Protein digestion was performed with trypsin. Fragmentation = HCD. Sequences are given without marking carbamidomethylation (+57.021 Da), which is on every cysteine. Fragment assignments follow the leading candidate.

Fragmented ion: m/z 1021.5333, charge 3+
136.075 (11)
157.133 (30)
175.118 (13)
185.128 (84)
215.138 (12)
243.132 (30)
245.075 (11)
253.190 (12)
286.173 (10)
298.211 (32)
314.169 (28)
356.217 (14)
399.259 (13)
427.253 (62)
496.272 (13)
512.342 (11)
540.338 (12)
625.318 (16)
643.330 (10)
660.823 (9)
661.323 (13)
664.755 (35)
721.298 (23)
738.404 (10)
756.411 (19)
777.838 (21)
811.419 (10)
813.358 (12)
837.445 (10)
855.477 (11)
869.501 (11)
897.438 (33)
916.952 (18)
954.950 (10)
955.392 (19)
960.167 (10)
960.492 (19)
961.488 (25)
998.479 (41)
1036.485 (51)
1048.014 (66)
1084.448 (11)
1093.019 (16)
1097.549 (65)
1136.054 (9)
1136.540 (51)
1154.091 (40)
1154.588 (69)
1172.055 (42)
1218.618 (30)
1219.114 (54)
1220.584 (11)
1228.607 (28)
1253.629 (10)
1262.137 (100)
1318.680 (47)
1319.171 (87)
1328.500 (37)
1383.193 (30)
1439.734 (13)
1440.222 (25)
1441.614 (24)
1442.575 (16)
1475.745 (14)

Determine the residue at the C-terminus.
Arginine (R)

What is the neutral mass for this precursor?
3061.578 Da, found by subtracting 1.00728 from the m/z and multiplying the difference by 3.

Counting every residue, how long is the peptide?
26 residues long.

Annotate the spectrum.
Imm-Y = 136.075; a(2) = 157.133; y(1) = 175.118; b(2) = 185.128; internal LE-CO = 215.138; internal LE = 243.132; internal DE = 245.075; b(3) = 298.211; internal ALE = 314.169; internal LEL = 356.217; a(4) = 399.259; b(4) = 427.253; a(5) = 512.342; b(5) = 540.338; y(11)++ = 660.823; y(11)++ M+1 = 661.323; b(7)-H2O = 738.404; b(7) = 756.411; b(8) = 869.501; y(15)++ = 916.952; y(8) = 961.488; y(16)++ = 998.479; y(17)++ = 1048.014; y(18)++ = 1097.549; y(19)++ = 1154.091; y(19)++ M+1 = 1154.588; y(20)++ = 1218.618; y(20)++ M+1 = 1219.114; y(21)++ = 1262.137; y(22)++ = 1318.680; y(22)++ M+1 = 1319.171; y(23)++ = 1383.193; y(24)++ = 1439.734

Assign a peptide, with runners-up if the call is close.
1) IALELSELVVYCRPVPFDEEKIGTER	very strong

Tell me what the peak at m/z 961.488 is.
Peak m/z 961.488 -> y(8): the last 8 residues (EEKIGTER), charge 1+.

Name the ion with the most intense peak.
m/z 1262.137 represents y(21)++, namely the last 21 residues (SELVVYCRPVPFDEEKIGTER), charge 2+.